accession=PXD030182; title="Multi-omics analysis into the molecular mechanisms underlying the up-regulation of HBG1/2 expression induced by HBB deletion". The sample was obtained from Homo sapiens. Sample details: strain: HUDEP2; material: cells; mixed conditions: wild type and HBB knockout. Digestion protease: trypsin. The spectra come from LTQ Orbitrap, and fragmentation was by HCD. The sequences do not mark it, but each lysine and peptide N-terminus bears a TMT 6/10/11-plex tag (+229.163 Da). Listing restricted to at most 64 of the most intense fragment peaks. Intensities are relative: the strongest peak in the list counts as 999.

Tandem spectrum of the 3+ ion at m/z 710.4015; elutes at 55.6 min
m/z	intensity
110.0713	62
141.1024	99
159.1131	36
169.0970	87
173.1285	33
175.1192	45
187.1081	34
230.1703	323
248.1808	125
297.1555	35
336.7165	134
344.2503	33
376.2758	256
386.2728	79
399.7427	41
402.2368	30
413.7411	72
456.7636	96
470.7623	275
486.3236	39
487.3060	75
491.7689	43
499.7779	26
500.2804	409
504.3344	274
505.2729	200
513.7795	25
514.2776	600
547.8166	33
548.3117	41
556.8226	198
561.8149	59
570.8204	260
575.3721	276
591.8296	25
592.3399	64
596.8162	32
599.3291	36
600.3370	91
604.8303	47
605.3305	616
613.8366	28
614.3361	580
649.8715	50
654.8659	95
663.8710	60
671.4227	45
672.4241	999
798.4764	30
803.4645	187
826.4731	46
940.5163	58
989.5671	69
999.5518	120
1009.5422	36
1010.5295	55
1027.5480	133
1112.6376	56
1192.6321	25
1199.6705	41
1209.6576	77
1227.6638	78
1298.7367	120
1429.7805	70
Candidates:
* RPASGQNSISVMPAQK [99%]
Modifications: only the fixed ones
Calculated monoisotopic mass: 2128.1829 Da
Precursor mass error: -0.1 ppm
Cleavages seen: 11 of 15
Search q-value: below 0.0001
Protein: Serine/threonine-protein kinase Nek1 (NEK1, Q96PY6)
Location: 292-307
Species: Homo sapiens
Residues the ladder does not order: P2-Q6
Annotated peaks:
110.0713	62	?
141.1024	99	int. PA-28
159.1131	36	int. SV-28
169.0970	87	int. PA
173.1285	33	?
175.1192	45	?
187.1081	34	int. SV
230.1703	323	cleaved tag
248.1808	125	?
297.1555	35	int. PAQ
336.7165	134	y4^2+
344.2503	33	?
376.2758	256	y1
386.2728	79	b1
399.7427	41	?
402.2368	30	y5^2+
413.7411	72	b6^2+
456.7636	96	?
470.7623	275	b7^2+
486.3236	39	y2-18
487.3060	75	y2-17
491.7689	43	?
499.7779	26	?
500.2804	409	?
504.3344	274	y2
505.2729	200	b8-18^2+
513.7795	25	?
514.2776	600	b8^2+
547.8166	33	?
548.3117	41	?
556.8226	198	?
561.8149	59	b9-18^2+
570.8204	260	b9^2+
575.3721	276	y3
591.8296	25	?
592.3399	64	?
596.8162	32	?
599.3291	36	?
600.3370	91	?
604.8303	47	?
605.3305	616	b10-18^2+
613.8366	28	?
614.3361	580	b10^2+
649.8715	50	?
654.8659	95	b11-18^2+
663.8710	60	b11^2+
671.4227	45	?
672.4241	999	y4
798.4764	30	a6
803.4645	187	y5
826.4731	46	b6
940.5163	58	b7
989.5671	69	y7
999.5518	120	a8
1009.5422	36	b8-18
1010.5295	55	b8-17
1027.5480	133	b8
1112.6376	56	?
1192.6321	25	?
1199.6705	41	a10
1209.6576	77	b10-18
1227.6638	78	b10
1298.7367	120	?
1429.7805	70	?